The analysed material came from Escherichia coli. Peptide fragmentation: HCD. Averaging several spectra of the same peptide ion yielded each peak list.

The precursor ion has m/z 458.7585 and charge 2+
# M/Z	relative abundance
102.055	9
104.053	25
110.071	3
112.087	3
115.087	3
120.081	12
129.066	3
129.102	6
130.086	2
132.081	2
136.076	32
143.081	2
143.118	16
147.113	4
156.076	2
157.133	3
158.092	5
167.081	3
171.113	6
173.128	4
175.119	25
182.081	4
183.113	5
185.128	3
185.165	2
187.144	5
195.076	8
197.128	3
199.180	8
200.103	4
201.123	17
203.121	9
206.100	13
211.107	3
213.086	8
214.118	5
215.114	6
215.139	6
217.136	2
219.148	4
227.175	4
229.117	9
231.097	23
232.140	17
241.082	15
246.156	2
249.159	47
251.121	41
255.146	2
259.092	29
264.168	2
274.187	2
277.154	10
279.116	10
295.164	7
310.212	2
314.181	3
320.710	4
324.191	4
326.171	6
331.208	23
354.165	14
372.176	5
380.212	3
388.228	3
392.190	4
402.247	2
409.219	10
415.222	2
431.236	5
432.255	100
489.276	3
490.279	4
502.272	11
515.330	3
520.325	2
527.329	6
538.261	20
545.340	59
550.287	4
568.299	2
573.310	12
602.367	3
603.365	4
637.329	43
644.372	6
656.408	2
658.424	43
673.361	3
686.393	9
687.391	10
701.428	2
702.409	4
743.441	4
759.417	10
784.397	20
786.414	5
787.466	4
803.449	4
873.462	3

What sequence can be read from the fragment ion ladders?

Precursor at m/z 458.7585 and 2+, hence neutral mass 915.502 Da.

y series (read from the C-terminus; start 19.018, water plus a proton):
y1 175.119: +156.101 = R
y2 232.140: +57.021 = G
y3 331.208: +99.068 = V
y4 432.255: +101.047 = T
y5 545.340: +113.085 = L/I
y6 658.424: +113.084 = L/I
y7 787.466: +129.042 = E
The gap from the last y ion to the whole peptide (MH+) is 129.04, which corresponds to E

b ladder, read from the N-terminal end, beginning with a proton (1.007):
b2 259.092: +258.085 = possibly E + E
b3 372.176: +113.084 = L/I

Record: peptide EELLTVGR, matched; mass 915.503 Da, calculated. Caveat: nothing in these steps tells L from I.

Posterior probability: 99%
Interpreted peaks: 102.055 a1, 112.087 Imm-R-NH3, 158.092 y1-NH3, 175.119 y1, 215.114 y2-NH3, 231.097 a2, 232.140 y2, 241.082 b2-H2O, 259.092 b2, 264.168 y5-H2O 2+, 314.181 y3-NH3, 320.710 y6-H2O 2+, 331.208 y3, 354.165 b3-H2O, 372.176 b3, 432.255 y4, 527.329 y5-H2O, 545.340 y5, 568.299 b5-H2O, 658.424 y6, 787.466 y7